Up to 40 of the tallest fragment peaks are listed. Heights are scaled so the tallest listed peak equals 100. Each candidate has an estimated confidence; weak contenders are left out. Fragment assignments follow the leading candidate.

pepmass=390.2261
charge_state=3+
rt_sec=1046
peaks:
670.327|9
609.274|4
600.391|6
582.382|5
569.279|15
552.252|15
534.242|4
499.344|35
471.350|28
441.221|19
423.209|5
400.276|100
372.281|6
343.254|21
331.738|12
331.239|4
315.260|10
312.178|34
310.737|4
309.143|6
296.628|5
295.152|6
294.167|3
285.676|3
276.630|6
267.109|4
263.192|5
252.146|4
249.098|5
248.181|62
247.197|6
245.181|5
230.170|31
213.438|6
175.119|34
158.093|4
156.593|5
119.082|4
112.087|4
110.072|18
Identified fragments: 110.07 (H immonium), 112.09 (R-NH3 immonium), 156.59 (y_2²⁺), 158.09 (y_1-NH3), 175.12 (y_1), 230.17 (tag ion), 249.10 (internal EH-H2O), 267.11 (internal EH), 276.63 (y_4-NH3²⁺), 294.17 (y_2-H2O), 295.15 (y_2-NH3), 312.18 (y_2), 315.26 (a_1), 343.25 (b_1), 372.28 (a_2), 400.28 (b_2), 423.21 (y_3-H2O), 441.22 (y_3), 471.35 (a_3), 499.34 (b_3), 552.25 (y_4-NH3), 569.28 (y_4), 582.38 (b_4-H2O), 600.39 (b_4), 670.33 (y_5)
Possible peptides: {"[+229.1629]-LGVTQEHR": "99%"}
Chemical formula: C47[13C]4H86N15[15N]O15
Calculated mass: 1167.6563 Da
Matched intensity: 76%
Backbone bonds with an ion: 7 of 7
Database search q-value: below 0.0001
Protein match: Small ribosomal subunit protein uS3 (rpsC, Q31L13)
Residues: 12-19
Precursor neutral mass: 1167.656 Da
Order taken from the database: none

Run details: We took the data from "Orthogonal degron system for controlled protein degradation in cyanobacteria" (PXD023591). This sample is of Synechococcus elongatus PCC 7942 = FACHB-805 origin. Conditions of this sample: strain: PCC 7942; method: TMT labelling, nanoLC-MS/MS Q Exactive HF-X, HCD DDA; mixed conditions: uninduced, 2 h induced, 4 h induced degron system (3 replicates each). Proteolysis was carried out with trypsin.